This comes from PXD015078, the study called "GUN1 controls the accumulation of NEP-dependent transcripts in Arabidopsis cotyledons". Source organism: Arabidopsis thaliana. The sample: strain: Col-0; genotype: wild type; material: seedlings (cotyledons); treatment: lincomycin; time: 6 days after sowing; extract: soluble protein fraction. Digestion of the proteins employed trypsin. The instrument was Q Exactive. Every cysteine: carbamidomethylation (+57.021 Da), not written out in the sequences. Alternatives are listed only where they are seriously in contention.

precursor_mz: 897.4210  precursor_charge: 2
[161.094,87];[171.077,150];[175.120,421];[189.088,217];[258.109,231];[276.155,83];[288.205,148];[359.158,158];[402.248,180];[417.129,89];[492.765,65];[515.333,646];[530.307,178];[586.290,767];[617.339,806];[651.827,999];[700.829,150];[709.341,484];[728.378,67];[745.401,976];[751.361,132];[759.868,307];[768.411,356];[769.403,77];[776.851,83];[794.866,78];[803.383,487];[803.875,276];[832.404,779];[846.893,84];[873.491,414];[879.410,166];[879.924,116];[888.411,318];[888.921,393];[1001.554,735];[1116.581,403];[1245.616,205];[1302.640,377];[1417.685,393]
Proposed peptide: TSSTN[+0.9840]GEDQKQSQNLR
P(correct): 0.99
PTMs: deamidation on N5 | Molecular formula: C69H116N24O32 | Mass error: +4.8 ppm | Bonds covered: 15 of 15 | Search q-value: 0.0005 | From protein: Caffeoyl-CoA O-methyltransferase 1 (CCOAOMT1, O49499) | Residues: 11-26 | Species: Arabidopsis thaliana
Assigned peaks:
y1: 175.120
y2: 288.205
y3: 402.248
y4: 530.307
y5: 617.339
y6: 745.401
y7: 873.491
y8: 1001.554
y9: 1116.581
y10: 1245.616
y11: 1302.640
y11^2+: 651.827
y12: 1417.685
y12^2+: 709.341
y13^2+: 759.868
y14^2+: 803.383
y15^2+: 846.893
b2: 189.088
y6-NH3: 728.378
y8-NH3^2+: 492.765
y12-NH3^2+: 700.829
y14-NH3^2+: 794.866
b2-H2O: 171.077
b3-H2O: 258.109
b4-H2O: 359.158
a2: 161.094
prec-H2O^2+: 888.411
int. N[+0.9840]GED: 417.129